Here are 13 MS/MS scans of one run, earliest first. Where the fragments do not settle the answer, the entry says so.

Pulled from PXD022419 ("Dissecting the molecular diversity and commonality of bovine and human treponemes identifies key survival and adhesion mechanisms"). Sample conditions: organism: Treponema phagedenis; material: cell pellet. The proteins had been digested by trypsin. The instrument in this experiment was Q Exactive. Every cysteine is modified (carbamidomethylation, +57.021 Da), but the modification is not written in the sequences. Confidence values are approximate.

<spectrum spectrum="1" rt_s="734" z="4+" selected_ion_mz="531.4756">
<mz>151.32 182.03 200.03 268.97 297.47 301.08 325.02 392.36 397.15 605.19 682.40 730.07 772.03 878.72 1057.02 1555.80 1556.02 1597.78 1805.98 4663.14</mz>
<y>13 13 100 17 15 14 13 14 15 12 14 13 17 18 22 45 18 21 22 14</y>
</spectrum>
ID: no peptide assigned

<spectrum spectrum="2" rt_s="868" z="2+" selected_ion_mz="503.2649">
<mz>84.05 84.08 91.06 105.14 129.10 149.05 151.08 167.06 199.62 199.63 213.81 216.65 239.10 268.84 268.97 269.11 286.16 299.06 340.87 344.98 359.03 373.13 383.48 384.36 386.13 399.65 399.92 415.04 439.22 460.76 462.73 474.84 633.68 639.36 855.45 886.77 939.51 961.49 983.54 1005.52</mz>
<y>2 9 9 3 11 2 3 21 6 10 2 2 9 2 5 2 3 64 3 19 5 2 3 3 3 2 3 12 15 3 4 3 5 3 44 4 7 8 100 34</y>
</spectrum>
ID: none found

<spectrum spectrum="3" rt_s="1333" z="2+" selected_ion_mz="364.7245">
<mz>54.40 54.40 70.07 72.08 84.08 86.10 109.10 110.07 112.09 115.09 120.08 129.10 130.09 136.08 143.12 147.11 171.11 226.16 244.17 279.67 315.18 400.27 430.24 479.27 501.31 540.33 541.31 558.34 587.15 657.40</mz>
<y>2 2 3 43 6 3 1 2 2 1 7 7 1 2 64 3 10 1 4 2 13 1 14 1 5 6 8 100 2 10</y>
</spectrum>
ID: unassigned

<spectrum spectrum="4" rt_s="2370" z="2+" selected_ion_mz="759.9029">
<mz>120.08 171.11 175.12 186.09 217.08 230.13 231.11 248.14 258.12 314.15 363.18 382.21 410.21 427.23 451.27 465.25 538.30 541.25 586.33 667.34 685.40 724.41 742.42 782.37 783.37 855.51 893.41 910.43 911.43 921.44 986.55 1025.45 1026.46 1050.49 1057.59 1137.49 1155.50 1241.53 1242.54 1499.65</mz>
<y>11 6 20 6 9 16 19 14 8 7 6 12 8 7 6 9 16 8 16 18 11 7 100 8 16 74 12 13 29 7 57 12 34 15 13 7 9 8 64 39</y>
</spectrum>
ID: none found
Part of the spectrum fits: QFSEDQDESYIR (2+, m/z 758.83): 175.12 y1, 451.27 y3, 538.30 y4, 667.34 y5, 782.37 y6, 910.43 y7, 1025.45 y8, 1241.53 y10

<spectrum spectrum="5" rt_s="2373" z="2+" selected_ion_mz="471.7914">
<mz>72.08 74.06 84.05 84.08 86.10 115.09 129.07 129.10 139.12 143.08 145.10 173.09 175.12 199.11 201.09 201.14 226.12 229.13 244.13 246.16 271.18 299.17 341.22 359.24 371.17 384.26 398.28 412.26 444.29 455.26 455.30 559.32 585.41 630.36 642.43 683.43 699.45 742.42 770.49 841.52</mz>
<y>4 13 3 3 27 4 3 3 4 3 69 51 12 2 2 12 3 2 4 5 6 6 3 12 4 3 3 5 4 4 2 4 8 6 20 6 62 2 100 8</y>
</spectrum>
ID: KALENLVR
Est. probability: 30%
Alternatives: LIDKNIAR - 5%
Ions assigned (best match): 86.10 imm. L/I, 175.12 y1, 630.36 y5, 72.08 imm. V, 84.08 imm. K-NH3, 84.05 imm. E-H2O

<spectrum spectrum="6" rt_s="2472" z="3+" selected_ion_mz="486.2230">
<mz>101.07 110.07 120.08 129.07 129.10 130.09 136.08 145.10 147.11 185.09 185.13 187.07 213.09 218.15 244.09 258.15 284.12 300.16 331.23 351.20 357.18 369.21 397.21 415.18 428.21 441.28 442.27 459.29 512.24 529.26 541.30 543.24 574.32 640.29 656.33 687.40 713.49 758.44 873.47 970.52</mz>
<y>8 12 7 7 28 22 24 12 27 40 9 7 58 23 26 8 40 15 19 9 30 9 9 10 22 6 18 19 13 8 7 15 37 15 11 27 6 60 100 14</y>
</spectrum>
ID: unassigned

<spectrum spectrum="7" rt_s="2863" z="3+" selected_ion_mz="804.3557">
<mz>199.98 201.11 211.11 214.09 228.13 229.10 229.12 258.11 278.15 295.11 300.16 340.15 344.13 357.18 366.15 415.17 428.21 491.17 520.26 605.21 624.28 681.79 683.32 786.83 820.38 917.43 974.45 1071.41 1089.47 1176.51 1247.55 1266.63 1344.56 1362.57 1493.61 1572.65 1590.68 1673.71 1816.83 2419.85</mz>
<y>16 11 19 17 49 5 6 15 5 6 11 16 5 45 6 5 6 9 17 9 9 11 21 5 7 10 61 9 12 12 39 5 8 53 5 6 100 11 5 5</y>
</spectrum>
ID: unassigned

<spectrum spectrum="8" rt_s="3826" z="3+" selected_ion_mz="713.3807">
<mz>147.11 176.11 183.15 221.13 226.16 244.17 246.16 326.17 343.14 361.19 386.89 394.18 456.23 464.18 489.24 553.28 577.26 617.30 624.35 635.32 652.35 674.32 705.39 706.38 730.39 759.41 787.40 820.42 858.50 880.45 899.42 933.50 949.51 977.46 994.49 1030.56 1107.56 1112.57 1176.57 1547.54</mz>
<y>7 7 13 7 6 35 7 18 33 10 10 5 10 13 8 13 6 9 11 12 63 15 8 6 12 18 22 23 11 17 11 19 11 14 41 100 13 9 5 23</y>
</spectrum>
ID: none found
Part of the spectrum fits: KYNFVPMNLPLDYQGIPK (3+, m/z 713.04): 147.11 y1, 244.17 y2, 553.28 b4, 652.35 b5, 705.39 y6, 820.42 y7, 933.50 y8, 994.49 b8, 1030.56 y9, 1107.56 b9

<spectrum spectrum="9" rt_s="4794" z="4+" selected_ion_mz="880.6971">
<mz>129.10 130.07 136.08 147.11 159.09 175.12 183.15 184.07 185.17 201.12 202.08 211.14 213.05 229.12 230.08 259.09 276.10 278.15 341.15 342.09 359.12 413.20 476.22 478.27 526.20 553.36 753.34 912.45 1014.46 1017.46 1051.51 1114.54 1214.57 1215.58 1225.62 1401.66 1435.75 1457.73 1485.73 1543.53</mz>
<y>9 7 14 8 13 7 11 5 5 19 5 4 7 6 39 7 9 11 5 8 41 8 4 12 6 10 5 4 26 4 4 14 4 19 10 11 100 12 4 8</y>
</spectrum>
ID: EVPLSDPENYVIENGMAIIPLAELEDDKLHR
Est. probability: 60%
Ions assigned: 1435.75 y12, 201.12 a2, 136.08 imm. Y, 1225.62 y10, 553.36 y4, 413.20 PLSD internal, 175.12 y1, 229.12 b2, 341.15 PEN internal, 912.45 y7

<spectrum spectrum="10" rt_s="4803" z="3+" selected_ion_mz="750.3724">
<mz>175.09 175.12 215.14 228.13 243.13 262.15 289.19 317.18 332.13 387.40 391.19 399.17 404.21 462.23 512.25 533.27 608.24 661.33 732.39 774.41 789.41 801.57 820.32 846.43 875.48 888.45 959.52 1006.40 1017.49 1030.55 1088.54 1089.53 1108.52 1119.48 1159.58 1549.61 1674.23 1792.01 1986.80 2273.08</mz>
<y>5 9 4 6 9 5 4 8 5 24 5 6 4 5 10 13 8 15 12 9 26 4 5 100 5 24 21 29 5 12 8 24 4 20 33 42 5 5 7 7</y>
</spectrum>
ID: none found
Part of the spectrum fits: MAEFEPDWIVAIGGGSALDAAK (3+, m/z 750.04): 289.19 y3, 332.13 b3, 404.21 y4, 608.24 b5, 732.39 y8, 789.41 y9, 820.32 b7, 846.43 y10, 959.52 y11, 1006.40 b8, 1030.55 y12, 1119.48 b9

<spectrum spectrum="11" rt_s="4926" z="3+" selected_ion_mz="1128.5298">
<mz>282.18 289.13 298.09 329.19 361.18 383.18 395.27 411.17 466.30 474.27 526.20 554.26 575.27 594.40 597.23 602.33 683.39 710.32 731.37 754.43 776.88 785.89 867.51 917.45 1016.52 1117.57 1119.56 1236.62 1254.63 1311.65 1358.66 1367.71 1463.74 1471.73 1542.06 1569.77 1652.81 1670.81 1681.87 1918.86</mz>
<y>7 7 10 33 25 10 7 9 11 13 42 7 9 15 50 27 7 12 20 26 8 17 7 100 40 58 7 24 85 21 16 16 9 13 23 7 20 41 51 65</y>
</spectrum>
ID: no reliable match

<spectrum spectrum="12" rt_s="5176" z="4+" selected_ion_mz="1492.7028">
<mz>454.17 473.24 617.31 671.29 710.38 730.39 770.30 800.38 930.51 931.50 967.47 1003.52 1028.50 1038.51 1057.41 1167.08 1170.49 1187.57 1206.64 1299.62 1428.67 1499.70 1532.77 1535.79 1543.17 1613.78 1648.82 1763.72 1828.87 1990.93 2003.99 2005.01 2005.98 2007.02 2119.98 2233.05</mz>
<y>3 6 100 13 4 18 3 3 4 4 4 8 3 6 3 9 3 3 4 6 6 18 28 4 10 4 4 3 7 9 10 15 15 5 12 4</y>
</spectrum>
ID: unknown

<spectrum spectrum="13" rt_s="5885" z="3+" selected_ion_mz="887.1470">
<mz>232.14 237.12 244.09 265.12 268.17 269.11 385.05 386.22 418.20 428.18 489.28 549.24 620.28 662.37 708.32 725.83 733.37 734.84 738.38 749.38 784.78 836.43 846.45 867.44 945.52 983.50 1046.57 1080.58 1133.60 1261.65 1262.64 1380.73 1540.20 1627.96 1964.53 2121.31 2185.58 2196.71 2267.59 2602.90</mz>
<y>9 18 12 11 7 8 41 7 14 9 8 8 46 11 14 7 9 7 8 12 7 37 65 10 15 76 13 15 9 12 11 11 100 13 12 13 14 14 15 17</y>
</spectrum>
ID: not identified